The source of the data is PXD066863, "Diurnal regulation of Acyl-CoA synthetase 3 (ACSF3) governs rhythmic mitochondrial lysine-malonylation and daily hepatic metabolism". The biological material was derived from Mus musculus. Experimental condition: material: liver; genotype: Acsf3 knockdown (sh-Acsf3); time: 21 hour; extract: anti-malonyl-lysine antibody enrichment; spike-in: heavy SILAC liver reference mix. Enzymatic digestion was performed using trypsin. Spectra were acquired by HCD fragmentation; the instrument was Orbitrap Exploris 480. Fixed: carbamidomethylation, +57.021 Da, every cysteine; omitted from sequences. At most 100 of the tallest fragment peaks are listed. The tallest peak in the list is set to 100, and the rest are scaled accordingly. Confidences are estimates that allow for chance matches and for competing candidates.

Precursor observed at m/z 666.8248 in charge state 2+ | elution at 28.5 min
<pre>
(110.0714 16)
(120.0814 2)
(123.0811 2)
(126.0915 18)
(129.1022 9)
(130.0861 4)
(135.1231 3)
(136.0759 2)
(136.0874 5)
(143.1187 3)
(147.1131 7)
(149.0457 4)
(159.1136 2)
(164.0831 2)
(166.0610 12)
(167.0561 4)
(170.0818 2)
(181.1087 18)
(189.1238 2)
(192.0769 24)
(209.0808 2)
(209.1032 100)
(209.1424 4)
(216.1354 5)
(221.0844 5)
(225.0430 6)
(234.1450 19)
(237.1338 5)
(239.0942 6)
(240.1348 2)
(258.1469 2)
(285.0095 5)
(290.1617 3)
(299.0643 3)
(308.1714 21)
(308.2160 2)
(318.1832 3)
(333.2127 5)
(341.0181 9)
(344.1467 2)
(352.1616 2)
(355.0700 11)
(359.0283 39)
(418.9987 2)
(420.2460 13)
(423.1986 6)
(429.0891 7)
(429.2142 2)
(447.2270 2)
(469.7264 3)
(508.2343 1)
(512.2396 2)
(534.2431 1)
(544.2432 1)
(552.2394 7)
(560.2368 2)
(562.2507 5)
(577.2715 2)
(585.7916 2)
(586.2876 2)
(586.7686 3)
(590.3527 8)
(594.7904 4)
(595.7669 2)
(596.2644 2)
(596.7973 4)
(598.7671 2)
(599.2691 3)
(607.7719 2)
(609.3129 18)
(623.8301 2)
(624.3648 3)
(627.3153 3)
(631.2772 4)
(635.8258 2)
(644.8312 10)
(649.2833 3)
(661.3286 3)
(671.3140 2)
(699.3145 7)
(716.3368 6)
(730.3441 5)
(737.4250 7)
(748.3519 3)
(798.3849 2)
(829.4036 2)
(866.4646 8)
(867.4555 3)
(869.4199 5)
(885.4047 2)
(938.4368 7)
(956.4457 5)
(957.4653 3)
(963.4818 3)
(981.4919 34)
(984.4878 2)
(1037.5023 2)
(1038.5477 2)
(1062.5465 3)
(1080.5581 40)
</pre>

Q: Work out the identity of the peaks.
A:
147.1131 → y1 +K
234.1450 → y2 +S
333.2127 → y3 +V
420.2460 → y4 +S
209.1032 → b2 +AH
308.1714 → b3 +V
423.1986 → b4 +D
552.2394 → b5 +E
699.3145 → b6 +F
129.1022 → y1-H2O
130.0861 → y1-NH3
216.1354 → y2-H2O
290.1617 → b3-H2O
181.1087 → a2
671.3140 → a6
344.1467 → int. VDE
352.1616 → int. HVD
110.0714 → immonium H
120.0814 → immonium F

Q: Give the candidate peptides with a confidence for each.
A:
1. AHVDEFK(mal)SVSK (very high, 99%)